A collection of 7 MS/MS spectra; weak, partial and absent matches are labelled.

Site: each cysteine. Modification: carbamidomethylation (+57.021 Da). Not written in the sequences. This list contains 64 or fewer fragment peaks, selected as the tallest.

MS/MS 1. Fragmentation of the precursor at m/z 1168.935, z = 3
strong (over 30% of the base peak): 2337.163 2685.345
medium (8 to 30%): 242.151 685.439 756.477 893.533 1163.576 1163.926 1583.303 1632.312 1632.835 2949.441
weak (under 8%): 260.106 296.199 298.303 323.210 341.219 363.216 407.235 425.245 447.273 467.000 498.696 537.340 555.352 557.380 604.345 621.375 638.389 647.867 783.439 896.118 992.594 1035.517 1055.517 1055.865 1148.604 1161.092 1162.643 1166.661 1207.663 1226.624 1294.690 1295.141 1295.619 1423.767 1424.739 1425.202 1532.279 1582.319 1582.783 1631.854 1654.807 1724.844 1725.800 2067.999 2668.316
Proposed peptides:
* QIVTLTYPHIGN[Deamidated]VGTNAADDESSQVHAQGLVIR, 45%
* QIVTLTYPHIGNVGTNAADDESSQVHAQGLVIR with an M+1 precursor, 25%
* QIVTLTYPHIGNVGTN[Deamidated]AADDESSQVHAQGLVIR, 15%
Labelled peaks, assuming the first: 893.533 y8 | 756.477 y7 | 1632.312 y31++ | 242.151 b2 | 685.439 y6 | 1425.202 y27++ | 1582.783 y30++ | 2668.316 y26-H2O | 341.219 b3 | 2067.999 y20 | 425.245 b4-NH3 | 447.273 y8++ | 1423.767 y13 | 647.867 y12++ | 1724.844 y16 | 557.380 y5 | 1295.141 y25++ | 992.594 y9 | 1532.279 y29++ | 1166.661 b10 | 638.389 b6-H2O | 1226.624 y24++ | 604.345 y11++ | 555.352 b5 | 323.210 b3-H2O | 537.340 b5-H2O

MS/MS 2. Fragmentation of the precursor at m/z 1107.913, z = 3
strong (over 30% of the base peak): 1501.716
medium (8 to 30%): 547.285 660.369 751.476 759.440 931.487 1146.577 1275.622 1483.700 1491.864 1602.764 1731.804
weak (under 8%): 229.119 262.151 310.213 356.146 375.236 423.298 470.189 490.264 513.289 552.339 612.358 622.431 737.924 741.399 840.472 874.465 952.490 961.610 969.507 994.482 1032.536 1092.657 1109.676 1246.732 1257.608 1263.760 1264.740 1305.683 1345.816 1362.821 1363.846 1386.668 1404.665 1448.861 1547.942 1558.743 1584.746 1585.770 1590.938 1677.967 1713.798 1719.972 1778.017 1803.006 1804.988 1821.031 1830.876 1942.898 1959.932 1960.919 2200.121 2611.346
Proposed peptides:
* AKPVLLEPIMK[Carbamyl]VEVETPEENTGDVIGDLSR, 90%
Labelled peaks: 1501.716 y14 | 1602.764 y15 | 1731.804 y16 | 547.285 y5 | 1146.577 y11 | 1483.700 y14-H2O | 931.487 y9 | 1275.622 y12 | 759.440 y7 | 1491.864 b13 | 660.369 y6 | 751.476 b7 | 1032.536 y10 | 375.236 y3 | 1263.760 b11 | 552.339 internal PVLLE | 1713.798 y16-H2O | 1830.876 y17 | 1362.821 b12 | 1092.657 b10 | 961.610 b9 | 1404.665 y13 | 1246.732 b11-NH3 | 1590.938 b14 | 1960.919 y18 M+1 | 310.213 internal PVL | 1821.031 b16 | 622.431 b6 | 356.146 internal PEE | 874.465 y8 | 229.119 internal VE | 1257.608 y12-H2O | 1719.972 b15 | 423.298 internal PVLL | 262.151 y2 | 1584.746 y15-H2O | 470.189 internal PEEN | 741.399 internal PIMK[Carbamyl]VE | 513.289 internal PIMK[Carbamyl] | 1959.932 y18 | 1803.006 b16-H2O | 490.264 y4 | 612.358 internal PIMK[Carbamyl]V | 737.924 b13-NH3++ | 1942.898 y18-NH3

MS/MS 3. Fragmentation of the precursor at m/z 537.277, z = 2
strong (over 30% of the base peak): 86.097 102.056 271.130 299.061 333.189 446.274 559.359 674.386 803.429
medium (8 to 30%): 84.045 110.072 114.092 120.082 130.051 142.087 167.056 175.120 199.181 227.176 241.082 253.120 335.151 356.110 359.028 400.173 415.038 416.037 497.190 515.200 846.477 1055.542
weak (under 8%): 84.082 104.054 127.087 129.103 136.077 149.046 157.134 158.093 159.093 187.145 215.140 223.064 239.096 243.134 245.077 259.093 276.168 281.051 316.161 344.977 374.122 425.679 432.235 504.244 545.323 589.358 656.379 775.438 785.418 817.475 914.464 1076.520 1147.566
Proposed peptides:
* [Formyl]-IEEDLLGTR, 85%
Labelled peaks: 86.097 L/I immonium | 102.056 E immonium | 333.189 y3 | 674.386 y6 | 803.429 y7 | 446.274 y4 | 271.130 b2 | 559.359 y5 | 175.120 y1 | 515.200 b4 | 199.181 internal LL-CO | 84.045 E-H2O immonium | 114.092 a1 | 497.190 b4-H2O | 356.110 internal EED-H2O | 241.082 internal EE-H2O | 400.173 b3 | 253.120 b2-H2O | 227.176 internal LL | 142.087 b1 | 374.122 internal EED | 158.093 y1-NH3 | 785.418 y7-H2O | 276.168 y2 | 245.077 internal ED | 259.093 internal EE | 914.464 y8-H2O | 316.161 y3-NH3 | 243.134 a2 | 656.379 y6-H2O

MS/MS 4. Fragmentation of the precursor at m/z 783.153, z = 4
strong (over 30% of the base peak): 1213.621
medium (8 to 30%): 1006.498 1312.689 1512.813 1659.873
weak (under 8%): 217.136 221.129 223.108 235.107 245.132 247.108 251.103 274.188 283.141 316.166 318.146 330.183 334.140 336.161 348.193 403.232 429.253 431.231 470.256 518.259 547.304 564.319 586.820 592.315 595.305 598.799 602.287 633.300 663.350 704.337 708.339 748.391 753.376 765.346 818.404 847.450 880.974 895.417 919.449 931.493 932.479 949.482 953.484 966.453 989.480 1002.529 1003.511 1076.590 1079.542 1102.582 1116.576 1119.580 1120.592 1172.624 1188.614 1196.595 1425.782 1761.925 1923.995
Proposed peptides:
* LPFAYAK[Carbamyl]DGISYTFSIVPNALGKDDEVR, 85%
Labelled peaks: 1213.621 y11 | 1512.813 y14 | 1312.689 y12 | 1659.873 y15 | 1006.498 b9 | 818.404 y7 | 1923.995 y17 | 989.480 b9-NH3 | 1188.614 b11-H2O | 403.232 y3 | 931.493 y8 | 330.183 internal FSI-H2O | 223.108 internal SY-CO | 949.482 b8 | 663.350 b6 | 274.188 y2 | 1425.782 y13 | 880.974 y16++ | 348.193 internal FSI | 518.259 y4 | 1119.580 b10 | 316.166 internal PFA | 1196.595 y11-NH3 | 953.484 y17-H2O++ | 1002.529 y9 | 1116.576 y10 | 235.107 internal AY | 592.315 b5 | 748.391 y14-NH3++ | 283.141 internal PNA | 598.799 y11-NH3++ | 245.132 internal PF | 595.305 b11-NH3++ | 251.103 internal SY | 564.319 a5 | 217.136 internal PF-CO | 429.253 b4

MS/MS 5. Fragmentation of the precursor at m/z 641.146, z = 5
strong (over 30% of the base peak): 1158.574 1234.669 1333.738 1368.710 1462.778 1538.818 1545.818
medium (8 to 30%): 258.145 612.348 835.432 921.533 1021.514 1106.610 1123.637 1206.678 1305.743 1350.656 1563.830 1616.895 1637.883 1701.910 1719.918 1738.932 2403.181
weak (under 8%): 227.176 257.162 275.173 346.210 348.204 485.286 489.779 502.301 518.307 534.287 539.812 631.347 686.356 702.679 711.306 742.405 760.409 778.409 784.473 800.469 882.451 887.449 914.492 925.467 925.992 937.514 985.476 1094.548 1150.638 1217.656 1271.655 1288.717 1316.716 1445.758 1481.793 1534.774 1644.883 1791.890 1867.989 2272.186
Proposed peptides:
* RLQSLSVHGQQVETVGIPLHWGFEGVAQK with an M+1 precursor, 99%
Labelled peaks: 1368.710 y12 | 1234.669 b11 | 1545.818 b14-H2O | 1462.778 b13 | 1333.738 b12 | 1538.818 y14 | 1158.574 y10 | 1106.610 b10 | 1021.514 y9 | 1563.830 b14 | 835.432 y8 | 1719.918 b16 | 1738.932 y16 | 1701.910 b16-H2O | 1206.678 a11 | 1305.743 a12 | 921.533 b8 | 1637.883 y15 | 258.145 y2-NH3 | 784.473 b7 | 348.204 internal PLH | 346.210 y3 | 502.301 y5 | 631.347 y6 | 1316.716 b12-NH3 | 485.286 b4 | 760.409 y7-H2O | 1481.793 y13 | 1867.989 y17 | 1644.883 b15-H2O | 1445.758 b13-NH3 | 778.409 y7 | 1271.655 y11 | 257.162 y2-H2O | 534.287 internal PLHW | 489.779 b9++ | 275.173 y2

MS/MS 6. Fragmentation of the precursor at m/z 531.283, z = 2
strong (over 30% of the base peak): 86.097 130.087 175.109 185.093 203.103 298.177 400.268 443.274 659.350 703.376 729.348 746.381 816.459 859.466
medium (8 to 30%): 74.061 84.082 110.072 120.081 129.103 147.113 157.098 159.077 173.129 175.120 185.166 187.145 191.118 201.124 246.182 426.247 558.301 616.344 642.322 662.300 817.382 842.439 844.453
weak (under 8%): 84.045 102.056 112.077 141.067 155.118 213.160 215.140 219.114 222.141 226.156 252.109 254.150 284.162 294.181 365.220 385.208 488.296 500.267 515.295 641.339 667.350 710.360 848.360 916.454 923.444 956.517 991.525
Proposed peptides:
* TTLSTDPK[Carbamyl]R, 90%
Labelled peaks: 86.097 L/I immonium | 443.274 y3 | 746.381 y6 | 203.103 b2 | 175.109 a2 | 185.093 b2-H2O | 298.177 b3-H2O | 859.466 y7 | 659.350 y5 | 842.439 y7-NH3 | 426.247 y3-NH3 | 201.124 internal LS | 558.301 y4 | 74.061 a1 | 187.145 internal TL-CO | 642.322 y5-NH3 | 173.129 internal LS-CO | 175.120 y1 | 215.140 internal TL | 385.208 b4-H2O | 641.339 y5-H2O

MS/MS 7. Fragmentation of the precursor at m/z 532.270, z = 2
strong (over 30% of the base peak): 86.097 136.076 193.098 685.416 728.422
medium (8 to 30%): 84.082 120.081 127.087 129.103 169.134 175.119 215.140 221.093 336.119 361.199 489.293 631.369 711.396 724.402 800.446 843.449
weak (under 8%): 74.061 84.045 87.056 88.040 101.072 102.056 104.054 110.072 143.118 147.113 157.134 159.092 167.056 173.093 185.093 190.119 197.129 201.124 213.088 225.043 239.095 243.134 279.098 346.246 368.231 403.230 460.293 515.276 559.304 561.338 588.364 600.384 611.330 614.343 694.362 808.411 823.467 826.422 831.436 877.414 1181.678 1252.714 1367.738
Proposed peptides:
* GYDPVK[Carbamyl]WR, 85%
Labelled peaks: 728.422 y5 | 193.098 a2 | 136.076 Y immonium | 221.093 b2 | 711.396 y5-NH3 | 175.119 y1 | 843.449 y6 | 361.199 y2 | 169.134 internal PV-CO | 631.369 y4 | 336.119 b3 | 279.098 internal YD | 197.129 internal PV | 515.276 y3-NH3 | 826.422 y6-NH3 | 185.093 internal DP-CO | 213.088 internal DP | 614.343 y4-NH3 | 88.040 D immonium | 159.092 W immonium | 368.231 internal PVK[Carbamyl]

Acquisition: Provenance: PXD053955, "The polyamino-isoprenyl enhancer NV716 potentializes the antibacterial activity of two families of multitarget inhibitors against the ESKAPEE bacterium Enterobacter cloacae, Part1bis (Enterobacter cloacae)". Taxon: Enterobacter cloacae. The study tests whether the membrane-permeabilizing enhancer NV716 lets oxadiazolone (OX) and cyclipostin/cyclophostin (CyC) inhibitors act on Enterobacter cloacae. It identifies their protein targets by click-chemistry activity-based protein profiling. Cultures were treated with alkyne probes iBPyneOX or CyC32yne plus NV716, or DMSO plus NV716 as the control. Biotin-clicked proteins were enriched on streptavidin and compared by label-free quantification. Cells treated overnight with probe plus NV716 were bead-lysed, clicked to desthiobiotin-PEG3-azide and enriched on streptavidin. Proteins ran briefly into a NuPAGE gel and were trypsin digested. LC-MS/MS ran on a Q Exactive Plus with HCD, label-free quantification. Proteolysis: trypsin. Measured on Q Exactive Plus. Note that fragments of known charge are reported as if singly charged.